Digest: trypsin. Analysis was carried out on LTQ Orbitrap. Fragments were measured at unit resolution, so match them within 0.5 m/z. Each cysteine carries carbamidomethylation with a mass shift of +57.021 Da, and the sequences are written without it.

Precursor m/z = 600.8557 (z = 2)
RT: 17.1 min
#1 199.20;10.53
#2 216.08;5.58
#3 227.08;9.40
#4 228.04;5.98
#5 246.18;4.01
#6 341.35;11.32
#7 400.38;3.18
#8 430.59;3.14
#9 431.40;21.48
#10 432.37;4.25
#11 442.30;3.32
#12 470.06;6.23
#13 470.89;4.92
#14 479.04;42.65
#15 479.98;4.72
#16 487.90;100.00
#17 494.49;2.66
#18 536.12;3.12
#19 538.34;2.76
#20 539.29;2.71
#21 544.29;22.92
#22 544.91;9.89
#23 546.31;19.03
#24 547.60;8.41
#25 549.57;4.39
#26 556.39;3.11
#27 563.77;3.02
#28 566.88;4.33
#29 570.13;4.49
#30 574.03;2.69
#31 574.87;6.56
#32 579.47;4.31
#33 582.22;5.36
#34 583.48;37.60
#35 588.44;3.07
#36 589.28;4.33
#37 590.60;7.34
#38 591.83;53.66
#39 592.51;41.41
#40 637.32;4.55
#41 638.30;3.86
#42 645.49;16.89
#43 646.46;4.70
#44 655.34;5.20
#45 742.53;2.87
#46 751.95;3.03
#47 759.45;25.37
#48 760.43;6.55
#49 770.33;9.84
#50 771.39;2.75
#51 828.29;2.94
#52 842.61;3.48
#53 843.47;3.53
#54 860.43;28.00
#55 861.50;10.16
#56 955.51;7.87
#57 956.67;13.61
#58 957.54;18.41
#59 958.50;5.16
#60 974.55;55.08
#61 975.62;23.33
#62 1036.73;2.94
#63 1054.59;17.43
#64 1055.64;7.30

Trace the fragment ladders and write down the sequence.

Precursor m/z 600.8557 at 2+ works out to 1199.697 Da neutral mass.

Here is the y series, read from the C-terminus and starting from water plus a proton (19.018):
y2 246.18: +227.16 = a gap (could be A + R, or K/Q + V, or L/I + N, in either order)
y4 431.40: +185.22 = a gap (could be A + N, or G + K/Q, in either order)
y5 546.31: +114.91 = D
y6 645.49: +99.18 = V
y7 759.45: +113.96 = N
y8 860.43: +100.98 = T
y9 974.55: +114.12 = N
The last y ion falls 226.15 short of MH+, which corresponds to a gap (could be E + P, or L/I + L/I, in either order)

From the N-terminus, the b series, with one proton (1.007) as its origin:
b2 227.08: +226.07 = a gap (could be E + P, or L/I + L/I, in either order)
b3 341.35: +114.27 = N
b4 442.30: +100.95 = T
b5 556.39: +114.09 = N
b6 655.34: +98.95 = V
b7 770.33: +114.99 = D
b9 955.51: +185.18 = a gap (could be A + N, or G + K/Q, in either order)
b10 1054.59: +99.08 = V
What remains between the final b ion and the whole peptide (MH+, less water)? 128.10 = K/Q

Together the steps give [gap 226.07]NTNVD[gap 185.18]V(K/Q), with each open stretch written as its mass.

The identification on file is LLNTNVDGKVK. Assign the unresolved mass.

226.07: LL, 226.168 by calculation
185.18: GK, 185.116 by calculation
Peptide mass: 1199.687 Da (calculated).

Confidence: very strong, 99%
Peak assignments: {"199.20": "a_2", "227.08": "b_2", "246.18": "y_2", "341.35": "b_3", "431.40": "y_4", "432.37": "y_4+i", "442.30": "b_4", "487.90": "y_9^2", "538.34": "b_5-H2O", "544.29": "y_10^2", "546.31": "y_5", "556.39": "b_5", "591.83": "precursor-H2O^2", "637.32": "b_6-H2O", "645.49": "y_6", "646.46": "y_6+i", "655.34": "b_6", "759.45": "y_7", "760.43": "y_7+i", "770.33": "b_7", "771.39": "b_7+i", "842.61": "y_8-H2O", "843.47": "y_8-NH3", "860.43": "y_8", "861.50": "y_8+i", "955.51": "b_9", "957.54": "y_9-NH3", "958.50": "y_9-NH3+i", "974.55": "y_9", "975.62": "y_9+i", "1036.73": "b_10-H2O", "1054.59": "b_10", "1055.64": "b_10+i"}